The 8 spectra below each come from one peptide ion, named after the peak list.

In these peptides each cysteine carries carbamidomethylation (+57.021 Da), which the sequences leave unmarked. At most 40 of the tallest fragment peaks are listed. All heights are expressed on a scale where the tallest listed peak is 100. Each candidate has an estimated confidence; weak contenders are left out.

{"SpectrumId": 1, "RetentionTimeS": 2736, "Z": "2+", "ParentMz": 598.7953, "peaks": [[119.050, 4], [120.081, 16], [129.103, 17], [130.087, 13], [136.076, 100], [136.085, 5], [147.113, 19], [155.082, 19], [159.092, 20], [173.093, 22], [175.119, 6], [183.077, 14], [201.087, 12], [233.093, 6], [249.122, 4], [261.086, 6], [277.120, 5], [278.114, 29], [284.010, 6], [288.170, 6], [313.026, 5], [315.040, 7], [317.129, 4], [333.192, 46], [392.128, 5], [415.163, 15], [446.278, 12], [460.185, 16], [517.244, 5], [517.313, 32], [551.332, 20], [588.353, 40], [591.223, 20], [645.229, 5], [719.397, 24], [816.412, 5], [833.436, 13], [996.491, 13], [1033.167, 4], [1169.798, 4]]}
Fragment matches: 147.113 (y1 +K) | 333.192 (y2 +W) | 446.278 (y3 +L) | 517.313 (y4 +A) | 588.353 (y5 +A) | 719.397 (y6 +M) | 833.436 (y7 +N) | 996.491 (y8 +Y) | 201.087 (b2 +EA) | 129.103 (y1-H2O) | 130.087 (y1-NH3) | 816.412 (y7-NH3) | 183.077 (b2-H2O) | 460.185 (b4-H2O) | 591.223 (b5-H2O) | 173.093 (a2) | 278.114 (internal YN) | 317.129 (internal NMA) | 136.076 (Y immonium) | 159.092 (W immonium)
Leading candidate: EAYNMAALWK 99%
PTMs: none
Protein: Pyruvate dehydrogenase E1 component subunit alpha, somatic form, mitochondrial (PDHA1, P08559)
Position in protein: 206-215

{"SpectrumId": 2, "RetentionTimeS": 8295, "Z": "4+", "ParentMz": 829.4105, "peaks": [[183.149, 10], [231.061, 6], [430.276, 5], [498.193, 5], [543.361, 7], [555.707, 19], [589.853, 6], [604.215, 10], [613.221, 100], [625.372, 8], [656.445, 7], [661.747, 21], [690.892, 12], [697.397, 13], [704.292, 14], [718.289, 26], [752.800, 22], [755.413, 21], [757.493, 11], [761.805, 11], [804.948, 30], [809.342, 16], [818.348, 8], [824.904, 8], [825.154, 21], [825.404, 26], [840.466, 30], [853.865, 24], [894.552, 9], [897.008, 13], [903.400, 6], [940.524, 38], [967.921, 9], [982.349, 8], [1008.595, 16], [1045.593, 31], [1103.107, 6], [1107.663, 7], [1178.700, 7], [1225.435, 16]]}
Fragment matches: 430.276 (y4) | 543.361 (y5 +L) | 656.445 (y6 +I) | 757.493 (y7 +T) | 894.552 (y8 +H) | 1008.595 (y9 +N) | 1107.663 (y10 +V) | 1178.700 (y11 +A) | 589.853 (y11^2) | 625.372 (y12^2 +A) | 690.892 (y13^2 +M) | 755.413 (y14^2 +E) | 804.948 (y15^2 +V) | 840.466 (y16^2 +A) | 897.008 (y17^2 +L) | 940.524 (y18^2 +S) | 1045.593 (y20^2 +PI) | 697.397 (y20^3) | 1103.107 (y21^2 +D) | 231.061 (b2 +DD) | 982.349 (b9) | 555.707 (b10^2 +Q) | 1225.435 (b11 +D) | 613.221 (b11^2) | 661.747 (b12^2 +P) | 718.289 (b13^2 +I) | 761.805 (b14^2 +S) | 818.348 (b15^2 +L) | 853.865 (b16^2 +A) | 903.400 (b17^2 +V) | 967.921 (b18^2 +E) | 604.215 (b11-H2O^2) | 752.800 (b14-H2O^2) | 809.342 (b15-H2O^2) | 824.904 (prec-H2O^4) | 825.154 (prec-NH3^4) | 825.404 (prec-NH3^4 13C)
Leading candidate: DDSTSHSDHQDPISLAVEMAAVNHTILALAR 99%
PTMs: none
Protein: Homeobox-containing protein 1 (HMBOX1, Q6NT76)
Position in protein: 376-406

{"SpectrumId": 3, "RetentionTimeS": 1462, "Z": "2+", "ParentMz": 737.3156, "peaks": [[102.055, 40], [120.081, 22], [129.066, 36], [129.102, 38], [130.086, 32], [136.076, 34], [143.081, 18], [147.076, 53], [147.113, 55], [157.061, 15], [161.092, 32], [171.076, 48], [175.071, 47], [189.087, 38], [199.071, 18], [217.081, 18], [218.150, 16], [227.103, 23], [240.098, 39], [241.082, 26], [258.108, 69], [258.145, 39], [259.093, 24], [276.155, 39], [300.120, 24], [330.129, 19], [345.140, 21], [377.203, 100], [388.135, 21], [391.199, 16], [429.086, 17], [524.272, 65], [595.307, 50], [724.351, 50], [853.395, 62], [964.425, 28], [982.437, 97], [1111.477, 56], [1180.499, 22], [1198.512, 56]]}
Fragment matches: 147.113 (y1 +K) | 276.155 (y2 +E) | 377.203 (y3 +T) | 524.272 (y4 +F) | 595.307 (y5 +A) | 724.351 (y6 +E) | 853.395 (y7 +E) | 982.437 (y8 +E) | 1111.477 (y9 +E) | 1198.512 (y10 +S) | 175.071 (b2 +SS) | 129.102 (y1-H2O) | 130.086 (y1-NH3) | 258.145 (y2-H2O) | 964.425 (y8-H2O) | 1180.499 (y10-H2O) | 157.061 (b2-H2O) | 258.108 (b3-H2O) | 345.140 (b4-H2O) | 147.076 (a2) | 161.092 (internal ST-CO) | 171.076 (internal ST-H2O) | 189.087 (internal ST) | 199.071 (internal SE-H2O) | 217.081 (internal SE) | 241.082 (internal EE-H2O) | 259.093 (internal EE) | 330.129 (internal EEA) | 388.135 (internal EEE) | 102.055 (E immonium) | 120.081 (F immonium)
Leading candidate: SSTSEEEEAFTEK 99%
PTMs: none
Protein: Oxidation resistance protein 1 (OXR1, Q8N573)
Position in protein: 201-213

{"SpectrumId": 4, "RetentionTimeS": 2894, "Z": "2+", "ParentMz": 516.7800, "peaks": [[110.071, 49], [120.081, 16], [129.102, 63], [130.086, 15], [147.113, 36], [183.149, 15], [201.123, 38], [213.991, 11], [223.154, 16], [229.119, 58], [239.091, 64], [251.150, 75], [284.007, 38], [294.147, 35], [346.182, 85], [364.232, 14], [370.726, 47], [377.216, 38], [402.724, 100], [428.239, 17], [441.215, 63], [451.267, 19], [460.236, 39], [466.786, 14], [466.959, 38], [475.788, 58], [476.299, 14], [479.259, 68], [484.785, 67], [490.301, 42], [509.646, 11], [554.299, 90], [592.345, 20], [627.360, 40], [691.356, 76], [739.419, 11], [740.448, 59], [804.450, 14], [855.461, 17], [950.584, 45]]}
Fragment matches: 147.113 (y1 +K) | 294.147 (y2 +M[+15.9949]) | 441.215 (y3 +F) | 554.299 (y4 +I) | 691.356 (y5 +H) | 346.182 (y5^2) | 402.724 (y6^2 +I) | 460.236 (y7^2 +D) | 229.119 (b2 +LD) | 479.259 (b4 +IH) | 592.345 (b5 +I) | 739.419 (b6 +F) | 129.102 (y1-H2O) | 130.086 (y1-NH3) | 377.216 (y3-CH4SO) | 490.301 (y4-CH4SO) | 627.360 (y5-CH4SO) | 370.726 (y6-CH4SO^2) | 428.239 (y7-CH4SO^2) | 201.123 (a2) | 451.267 (a4) | 223.154 (internal IH-CO) | 251.150 (internal IH) | 364.232 (internal IHI) | 110.071 (H immonium) | 120.081 (F immonium)
Leading candidate: LDIHIFM[+15.9949]K 99%
PTMs: oxidation on M7
Protein: Cytoskeleton-associated protein 5 (CKAP5, Q14008)
Position in protein: 1734-1741

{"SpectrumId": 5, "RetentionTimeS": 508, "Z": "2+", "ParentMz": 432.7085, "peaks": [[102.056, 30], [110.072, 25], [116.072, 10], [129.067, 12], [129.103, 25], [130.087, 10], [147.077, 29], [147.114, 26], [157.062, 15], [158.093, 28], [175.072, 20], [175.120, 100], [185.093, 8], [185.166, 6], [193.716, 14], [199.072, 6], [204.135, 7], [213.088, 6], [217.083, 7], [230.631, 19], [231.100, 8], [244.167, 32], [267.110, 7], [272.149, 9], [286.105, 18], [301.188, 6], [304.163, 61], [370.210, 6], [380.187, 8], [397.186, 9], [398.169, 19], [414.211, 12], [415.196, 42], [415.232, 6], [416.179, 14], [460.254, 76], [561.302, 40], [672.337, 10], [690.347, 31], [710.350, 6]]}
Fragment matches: 175.120 (y1 +R) | 460.254 (y4 +PTS) | 230.631 (y4^2) | 561.302 (y5 +T) | 690.347 (y6 +E) | 175.072 (b2 +SS) | 158.093 (y1-NH3) | 272.149 (y5-H2O^2) | 672.337 (y6-H2O) | 380.187 (y7-H2O^2) | 157.062 (b2-H2O) | 286.105 (b3-H2O) | 147.077 (a2) | 199.072 (internal SE-H2O) | 213.088 (internal ET-H2O) | 217.083 (internal SE) | 231.100 (internal ET) | 102.056 (E immonium)
Leading candidate: SSETPTSR 98%
PTMs: none
Protein: Lactoperoxidase (LPO, P22079)
Position in protein: 61-68

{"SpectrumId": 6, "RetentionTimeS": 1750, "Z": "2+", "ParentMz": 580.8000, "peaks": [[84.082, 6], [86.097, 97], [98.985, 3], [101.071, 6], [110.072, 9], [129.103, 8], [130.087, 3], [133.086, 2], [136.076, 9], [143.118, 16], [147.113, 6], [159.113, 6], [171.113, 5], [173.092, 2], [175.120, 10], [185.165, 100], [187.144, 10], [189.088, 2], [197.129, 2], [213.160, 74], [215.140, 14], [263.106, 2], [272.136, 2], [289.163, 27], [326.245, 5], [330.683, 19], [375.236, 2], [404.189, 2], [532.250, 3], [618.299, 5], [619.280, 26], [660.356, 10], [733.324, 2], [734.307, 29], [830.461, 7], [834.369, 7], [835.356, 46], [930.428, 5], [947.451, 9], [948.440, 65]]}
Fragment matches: 175.120 (y1 +R) | 289.163 (y2 +N) | 404.189 (y3 +N[+0.9840]) | 532.250 (y4 +Q) | 619.280 (y5 +S) | 734.307 (y6 +D) | 835.356 (y7 +T) | 948.440 (y8 +L) | 213.160 (b2 +LV) | 326.245 (b3 +L) | 272.136 (y2-NH3) | 930.428 (y8-H2O) | 185.165 (a2) | 187.144 (internal LT-CO) | 197.129 (internal LT-H2O) | 215.140 (internal LT) | 86.097 (L/I immonium) | 101.071 (Q immonium)
Leading candidate: LVLTDSQN[+0.9840]NR 98%
PTMs: deamidation on N8
Protein: Desmoglein-3 (DSG3, P32926)
Position in protein: 566-575

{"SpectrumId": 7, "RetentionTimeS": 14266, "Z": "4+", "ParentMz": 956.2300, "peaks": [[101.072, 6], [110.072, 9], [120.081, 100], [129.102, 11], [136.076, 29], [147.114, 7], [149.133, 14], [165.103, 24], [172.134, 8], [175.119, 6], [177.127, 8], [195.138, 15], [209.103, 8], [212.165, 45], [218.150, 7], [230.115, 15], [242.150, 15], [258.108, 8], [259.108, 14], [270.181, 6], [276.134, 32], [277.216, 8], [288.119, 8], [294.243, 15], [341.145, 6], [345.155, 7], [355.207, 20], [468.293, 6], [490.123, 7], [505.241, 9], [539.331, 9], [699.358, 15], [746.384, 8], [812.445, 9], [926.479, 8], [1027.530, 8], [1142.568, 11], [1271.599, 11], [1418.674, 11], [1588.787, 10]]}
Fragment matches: 147.114 (y1 +K) | 218.150 (y2 +A) | 355.207 (y3 +H) | 468.293 (y4 +I) | 539.331 (y5 +A) | 699.358 (y6 +C) | 812.445 (y7 +L) | 926.479 (y8 +N) | 1027.530 (y9 +T) | 1142.568 (y10 +D) | 1271.599 (y11 +E) | 1418.674 (y12 +F) | 1588.787 (y14 +GL) | 129.102 (y1-H2O) | 209.103 (internal HA) | 230.115 (internal SAA) | 242.150 (internal LQ) | 258.108 (internal QE) | 270.181 (internal LVG) | 276.134 (internal FQ) | 288.119 (internal EAS) | 101.072 (Q immonium) | 110.072 (H immonium) | 120.081 (F immonium) | 136.076 (Y immonium)
Leading candidate: DLRFQSAAIGALQEASEAYLVGLFEDTNLCAIHAK 90%
PTMs: only the fixed ones
Protein: Histone H3.3 (H3-3A, P84243)
Position in protein: 82-116

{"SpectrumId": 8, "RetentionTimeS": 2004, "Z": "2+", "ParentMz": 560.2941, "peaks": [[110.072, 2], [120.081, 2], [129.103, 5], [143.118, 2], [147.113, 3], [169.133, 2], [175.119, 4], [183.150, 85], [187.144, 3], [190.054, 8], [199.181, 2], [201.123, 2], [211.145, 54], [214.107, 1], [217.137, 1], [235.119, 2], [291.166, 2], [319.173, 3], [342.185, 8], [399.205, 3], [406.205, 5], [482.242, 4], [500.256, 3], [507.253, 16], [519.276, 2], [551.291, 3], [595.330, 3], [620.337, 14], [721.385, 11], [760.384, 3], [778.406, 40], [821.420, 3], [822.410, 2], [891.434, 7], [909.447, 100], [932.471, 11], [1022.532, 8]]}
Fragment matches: 175.119 (y1 +R) | 319.173 (y3 +GS) | 406.205 (y4 +S) | 507.253 (y5 +T) | 620.337 (y6 +I) | 721.385 (y7 +T) | 778.406 (y8 +G) | 909.447 (y9 +M) | 1022.532 (y10 +I) | 211.145 (b2 +PI) | 342.185 (b3 +M) | 399.205 (b4 +G) | 500.256 (b5 +T) | 891.434 (y9-H2O) | 482.242 (b5-H2O) | 595.330 (b6-H2O) | 183.150 (a2) | 551.291 (prec-H2O^2)
Leading candidate: PIMGTITSGSR 99%
PTMs: none
Protein: Sialic acid-binding Ig-like lectin 5 (SIGLEC5, O15389)
Position in protein: 481-491

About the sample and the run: Derived from Homo sapiens. The data were collected using HCD fragmentation.